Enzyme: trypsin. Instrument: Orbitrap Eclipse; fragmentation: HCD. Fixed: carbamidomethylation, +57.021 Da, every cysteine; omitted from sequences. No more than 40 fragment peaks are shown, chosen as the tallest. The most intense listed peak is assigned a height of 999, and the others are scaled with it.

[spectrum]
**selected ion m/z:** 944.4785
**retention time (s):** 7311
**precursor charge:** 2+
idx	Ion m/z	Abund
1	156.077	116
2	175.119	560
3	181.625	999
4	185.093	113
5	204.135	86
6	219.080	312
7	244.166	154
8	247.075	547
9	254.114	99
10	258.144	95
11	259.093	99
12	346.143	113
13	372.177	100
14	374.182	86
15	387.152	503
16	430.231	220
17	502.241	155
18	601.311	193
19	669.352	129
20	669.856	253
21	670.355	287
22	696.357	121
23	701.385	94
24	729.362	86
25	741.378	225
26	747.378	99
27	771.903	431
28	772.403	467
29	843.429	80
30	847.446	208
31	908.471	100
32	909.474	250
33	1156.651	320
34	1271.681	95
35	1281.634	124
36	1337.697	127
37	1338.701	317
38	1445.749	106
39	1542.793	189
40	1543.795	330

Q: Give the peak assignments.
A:
156.08,y1
374.18,y3
502.24,y5
601.31,y6
847.45,y8
1156.65,y11
1271.68,y12
1445.75,y14
1542.79,y15
771.90,y15^2
247.08,b2
346.14,b3
219.08,a2
387.15,internal PSSD
772.40,y15^2 13C
1543.80,y15 13C

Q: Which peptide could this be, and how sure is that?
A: DMVPSSDPIVFVVGAFAH
Chance of being right: 90%
Other contenders: none

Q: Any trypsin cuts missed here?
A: No.